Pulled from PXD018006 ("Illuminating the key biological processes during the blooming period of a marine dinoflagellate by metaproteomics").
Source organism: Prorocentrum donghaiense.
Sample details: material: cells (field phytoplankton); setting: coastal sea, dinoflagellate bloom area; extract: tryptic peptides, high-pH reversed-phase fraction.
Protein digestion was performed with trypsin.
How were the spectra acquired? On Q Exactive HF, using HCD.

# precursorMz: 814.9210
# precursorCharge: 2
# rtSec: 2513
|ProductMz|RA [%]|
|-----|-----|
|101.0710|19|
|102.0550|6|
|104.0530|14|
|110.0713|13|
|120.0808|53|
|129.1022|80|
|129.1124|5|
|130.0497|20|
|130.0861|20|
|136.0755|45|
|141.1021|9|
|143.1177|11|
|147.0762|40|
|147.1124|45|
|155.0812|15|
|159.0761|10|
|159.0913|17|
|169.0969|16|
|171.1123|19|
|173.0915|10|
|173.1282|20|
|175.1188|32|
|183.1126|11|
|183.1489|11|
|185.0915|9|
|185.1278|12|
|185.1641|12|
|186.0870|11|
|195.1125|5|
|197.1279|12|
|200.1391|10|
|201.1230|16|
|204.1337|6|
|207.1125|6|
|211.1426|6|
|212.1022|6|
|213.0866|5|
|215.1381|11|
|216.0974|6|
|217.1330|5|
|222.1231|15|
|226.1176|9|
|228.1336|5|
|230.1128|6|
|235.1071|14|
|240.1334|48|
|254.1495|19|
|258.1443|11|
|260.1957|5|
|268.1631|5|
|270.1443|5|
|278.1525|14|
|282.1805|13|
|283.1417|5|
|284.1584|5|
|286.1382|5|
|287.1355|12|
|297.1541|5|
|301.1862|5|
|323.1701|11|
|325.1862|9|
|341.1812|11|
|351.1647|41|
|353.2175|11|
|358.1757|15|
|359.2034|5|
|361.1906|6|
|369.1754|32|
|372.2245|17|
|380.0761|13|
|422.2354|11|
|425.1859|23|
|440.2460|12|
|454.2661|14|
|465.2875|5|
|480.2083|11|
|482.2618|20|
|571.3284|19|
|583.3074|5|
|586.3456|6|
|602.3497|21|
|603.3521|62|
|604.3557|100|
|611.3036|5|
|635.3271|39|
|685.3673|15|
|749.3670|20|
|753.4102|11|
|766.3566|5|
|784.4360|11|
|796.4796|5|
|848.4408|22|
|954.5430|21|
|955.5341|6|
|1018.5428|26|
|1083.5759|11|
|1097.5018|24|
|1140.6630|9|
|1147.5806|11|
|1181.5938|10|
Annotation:
129.10	y1-H2O
240.13	b2
147.11	y1
351.16	b3-H2O
635.33	y5
369.18	b3
1018.54	y9
425.19	y3
848.44	y7
954.54	y9-CH4SO
482.26	b4
130.09	y1-NH3
749.37	y6
101.07	imm(Q)
571.33	y5-CH4SO
685.37	y6-CH4SO
222.12	b2-H2O
358.18	int(PIM[+15.9949])
278.15	y2
454.27	a4
104.05	imm(M)
341.18	a3
784.44	y7-CH4SO
1147.58	y10
325.19	int(NPI)
361.19	y3-CH4SO
102.06	imm(E)
611.30	b5
583.31	a5
Top candidate: [-17.0265]-QKELEGIVNPIM[+15.9949]MK - highly likely, 95%
Chemical formula: C71H121N17O22S2
Calculated mass: 1627.8314 Da
Mass error: -2.4 ppm
Share of listed intensity explained: 39%
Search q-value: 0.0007
Measured neutral mass: 1627.827 Da